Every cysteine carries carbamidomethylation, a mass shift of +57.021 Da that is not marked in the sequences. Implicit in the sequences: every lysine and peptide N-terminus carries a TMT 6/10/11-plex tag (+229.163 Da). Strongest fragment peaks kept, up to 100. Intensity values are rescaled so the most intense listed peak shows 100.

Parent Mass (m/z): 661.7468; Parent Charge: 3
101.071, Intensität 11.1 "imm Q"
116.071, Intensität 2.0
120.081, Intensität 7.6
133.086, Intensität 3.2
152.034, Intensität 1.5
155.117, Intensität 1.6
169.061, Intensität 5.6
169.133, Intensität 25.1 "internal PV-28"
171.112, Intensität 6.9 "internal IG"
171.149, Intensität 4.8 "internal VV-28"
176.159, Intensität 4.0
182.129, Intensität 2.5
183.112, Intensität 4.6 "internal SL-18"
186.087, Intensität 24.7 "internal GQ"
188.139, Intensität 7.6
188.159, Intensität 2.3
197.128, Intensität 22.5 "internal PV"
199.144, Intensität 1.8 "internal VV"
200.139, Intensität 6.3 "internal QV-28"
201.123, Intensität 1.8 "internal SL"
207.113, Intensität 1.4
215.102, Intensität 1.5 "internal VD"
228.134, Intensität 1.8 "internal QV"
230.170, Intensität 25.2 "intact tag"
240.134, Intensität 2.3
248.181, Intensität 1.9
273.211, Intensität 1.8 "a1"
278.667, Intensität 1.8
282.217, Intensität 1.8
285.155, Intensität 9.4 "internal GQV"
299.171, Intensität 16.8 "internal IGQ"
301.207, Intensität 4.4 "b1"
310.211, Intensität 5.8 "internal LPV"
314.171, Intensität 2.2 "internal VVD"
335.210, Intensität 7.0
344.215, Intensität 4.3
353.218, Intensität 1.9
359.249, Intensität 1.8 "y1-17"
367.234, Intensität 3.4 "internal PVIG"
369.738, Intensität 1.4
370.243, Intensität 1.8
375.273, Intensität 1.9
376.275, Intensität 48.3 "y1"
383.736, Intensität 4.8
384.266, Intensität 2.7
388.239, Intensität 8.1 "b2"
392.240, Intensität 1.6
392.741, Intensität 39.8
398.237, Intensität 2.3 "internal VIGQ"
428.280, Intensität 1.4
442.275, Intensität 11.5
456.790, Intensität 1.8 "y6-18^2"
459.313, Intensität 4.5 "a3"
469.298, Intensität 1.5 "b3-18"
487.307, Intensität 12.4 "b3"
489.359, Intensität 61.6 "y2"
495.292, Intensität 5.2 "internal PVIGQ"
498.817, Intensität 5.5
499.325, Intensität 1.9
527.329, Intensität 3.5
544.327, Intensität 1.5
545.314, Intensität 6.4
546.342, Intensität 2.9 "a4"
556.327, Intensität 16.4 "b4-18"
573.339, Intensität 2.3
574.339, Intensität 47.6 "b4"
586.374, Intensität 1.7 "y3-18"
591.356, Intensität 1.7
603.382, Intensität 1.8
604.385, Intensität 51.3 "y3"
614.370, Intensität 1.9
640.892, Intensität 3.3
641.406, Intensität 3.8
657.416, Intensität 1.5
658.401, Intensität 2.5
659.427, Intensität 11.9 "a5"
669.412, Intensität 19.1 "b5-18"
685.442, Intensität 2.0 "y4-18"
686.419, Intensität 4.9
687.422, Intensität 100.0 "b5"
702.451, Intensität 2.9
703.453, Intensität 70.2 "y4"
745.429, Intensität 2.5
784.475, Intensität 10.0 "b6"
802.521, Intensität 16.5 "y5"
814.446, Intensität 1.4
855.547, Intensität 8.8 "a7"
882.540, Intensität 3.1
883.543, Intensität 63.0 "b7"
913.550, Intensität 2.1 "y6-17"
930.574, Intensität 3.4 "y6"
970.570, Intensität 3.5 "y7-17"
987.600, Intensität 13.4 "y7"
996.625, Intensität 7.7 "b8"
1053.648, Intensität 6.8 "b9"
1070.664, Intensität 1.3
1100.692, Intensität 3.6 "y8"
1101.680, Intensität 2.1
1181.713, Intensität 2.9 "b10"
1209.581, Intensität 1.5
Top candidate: ASVSLPVIGQVVDLK
Certainty: near certain, 99%
PTMs: only the fixed ones
Monoisotopic mass: 1982.2182 Da
Mass error: +0.2 ppm
Intensity explained: 81%
Backbone bonds with an ion: 14 of 14
Precursor neutral mass: 1982.219 Da
Residues whose order the peaks leave open: none

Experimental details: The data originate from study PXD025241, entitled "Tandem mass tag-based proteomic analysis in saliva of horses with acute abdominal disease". The sample was taken from Equus caballus. Experimental condition: material: saliva; mixed conditions: acute abdominal disease and healthy horses with pooled internal standard. Digestion: trypsin. Instrument used: Q Exactive Plus.